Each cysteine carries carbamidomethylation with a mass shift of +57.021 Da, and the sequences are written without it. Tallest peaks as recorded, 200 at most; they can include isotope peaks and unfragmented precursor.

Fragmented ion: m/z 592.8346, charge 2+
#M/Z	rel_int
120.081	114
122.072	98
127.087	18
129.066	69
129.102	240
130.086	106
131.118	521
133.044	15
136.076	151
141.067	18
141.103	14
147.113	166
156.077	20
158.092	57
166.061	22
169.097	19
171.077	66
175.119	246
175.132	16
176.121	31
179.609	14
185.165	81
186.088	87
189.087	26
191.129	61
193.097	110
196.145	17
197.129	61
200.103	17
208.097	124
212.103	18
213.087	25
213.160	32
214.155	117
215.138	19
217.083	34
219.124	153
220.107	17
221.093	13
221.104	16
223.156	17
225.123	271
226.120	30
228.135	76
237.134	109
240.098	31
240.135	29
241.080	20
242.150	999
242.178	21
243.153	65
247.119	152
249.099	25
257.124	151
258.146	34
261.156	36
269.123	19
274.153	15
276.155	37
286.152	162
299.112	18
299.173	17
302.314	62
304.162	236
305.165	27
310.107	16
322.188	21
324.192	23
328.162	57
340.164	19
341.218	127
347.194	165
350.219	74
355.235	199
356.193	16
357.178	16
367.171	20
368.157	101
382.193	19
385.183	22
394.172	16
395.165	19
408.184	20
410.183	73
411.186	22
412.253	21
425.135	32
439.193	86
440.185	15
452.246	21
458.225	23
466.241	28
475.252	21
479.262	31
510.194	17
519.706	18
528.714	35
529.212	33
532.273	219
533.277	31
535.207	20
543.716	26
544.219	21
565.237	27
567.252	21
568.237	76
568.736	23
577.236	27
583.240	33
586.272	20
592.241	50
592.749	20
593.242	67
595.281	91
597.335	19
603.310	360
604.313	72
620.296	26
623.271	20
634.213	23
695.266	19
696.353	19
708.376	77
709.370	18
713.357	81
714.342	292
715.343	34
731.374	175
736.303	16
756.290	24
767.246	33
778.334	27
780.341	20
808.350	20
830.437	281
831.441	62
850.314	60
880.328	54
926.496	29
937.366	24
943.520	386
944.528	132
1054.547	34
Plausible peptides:
1. LQLVQAGQAEK 99%
Monoisotopic mass: 1183.6561 Da
Precursor error: -1.2 ppm
Cleavages seen: 9 of 10
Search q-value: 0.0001
Observed mass: 1183.655 Da
Order taken from the database: L1-Q2
Fragment annotation: 129.066: internal AG; 129.102: y1-H2O; 130.086: y1-NH3; 147.113: y1; 158.092: internal GQ-CO; 185.165: internal LV-CO; 186.088: internal GQ; 200.103: internal QA; 213.160: internal LV; 214.155: a2; 225.123: b2-NH3; 228.135: internal VQ; 242.150: b2; 243.153: b2 13C; 257.124: internal QAG; 258.146: y2-H2O; 276.155: y2; 299.173: internal VQA; 328.162: internal AGQA; 341.218: internal QLV; 347.194: y3; 355.235: b3; 356.193: internal VQAG; 385.183: internal QAGQ; 412.253: internal LVQA; 458.225: y4-NH3; 475.252: y4; 532.273: y5; 533.277: y5 13C; 603.310: y6; 604.313: y6 13C; 713.357: y7-H2O; 714.342: y7-NH3; 715.343: y7-NH3 13C; 731.374: y7; 830.437: y8; 831.441: y8 13C; 926.496: y9-NH3; 943.520: y9; 944.528: y9 13C; 1054.547: y10-NH3

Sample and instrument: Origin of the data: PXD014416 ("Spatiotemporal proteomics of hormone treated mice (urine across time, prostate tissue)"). The sample analysed here came from Mus musculus. The sample: material: prostate; treatment: untreated; time: 8 weeks. The digesting enzyme was trypsin. The instrument was Q Exactive, and the fragmentation method was HCD.